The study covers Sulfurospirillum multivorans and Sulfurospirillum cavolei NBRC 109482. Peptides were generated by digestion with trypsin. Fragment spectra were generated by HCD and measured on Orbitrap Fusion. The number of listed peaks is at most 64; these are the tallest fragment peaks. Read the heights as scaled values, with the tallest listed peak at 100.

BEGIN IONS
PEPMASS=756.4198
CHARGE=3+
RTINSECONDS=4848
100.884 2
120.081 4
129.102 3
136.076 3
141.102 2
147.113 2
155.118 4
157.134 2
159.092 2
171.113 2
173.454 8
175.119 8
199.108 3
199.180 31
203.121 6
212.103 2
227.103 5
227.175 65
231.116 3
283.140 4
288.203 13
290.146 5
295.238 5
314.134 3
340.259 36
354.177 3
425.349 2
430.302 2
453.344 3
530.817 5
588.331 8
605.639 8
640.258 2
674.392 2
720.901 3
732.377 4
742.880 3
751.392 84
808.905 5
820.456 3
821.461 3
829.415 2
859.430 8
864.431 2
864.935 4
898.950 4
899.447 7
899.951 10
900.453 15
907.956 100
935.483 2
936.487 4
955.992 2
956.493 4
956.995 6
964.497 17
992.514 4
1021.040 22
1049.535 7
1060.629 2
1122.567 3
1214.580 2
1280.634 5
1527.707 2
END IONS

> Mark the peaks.
120.081 (Imm-F), 171.113 (int(PT-28)), 175.119 (y1), 199.108 (int(PT)), 199.180 (a2), 212.103 (int(PN)), 227.175 (b2), 288.203 (y2), 314.134 (int(PTD)), 340.259 (b3), 425.349 (a4), 453.344 (b4), 530.817 (y8(2+)), 588.331 (y9(2+)), 640.258 (int(PTDPND)), 742.880 (y12-17(2+)), 751.392 (y12(2+)), 808.905 (y13(2+)), 859.430 (y14(2+)), 898.950 (y15-18(2+)), 899.447 (y15-17(2+)), 899.951 (y15-17(2+) 13C), 900.453 (y15-17(2+) 13C2), 907.956 (y15(2+)), 955.992 (y16-17(2+)), 956.493 (y16-17(2+) 13C), 956.995 (y16-17(2+) 13C2), 964.497 (y16(2+)), 1021.040 (y17(2+)), 1060.629 (y8)

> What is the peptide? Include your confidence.
LLLLPTDPNDDRNIFLEIR, probability 0.99

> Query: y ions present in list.
y1, y2, y8, y9, y12, y13, y14, y15, y16 and y17.

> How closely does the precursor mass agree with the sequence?
The deviation from the calculated m/z of 756.4180 is +2.4 ppm.

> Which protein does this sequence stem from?
Peptide chain release factor 1 (prfA, A0AA86AL07, Sulfurospirillum multivorans), residues 95 to 113.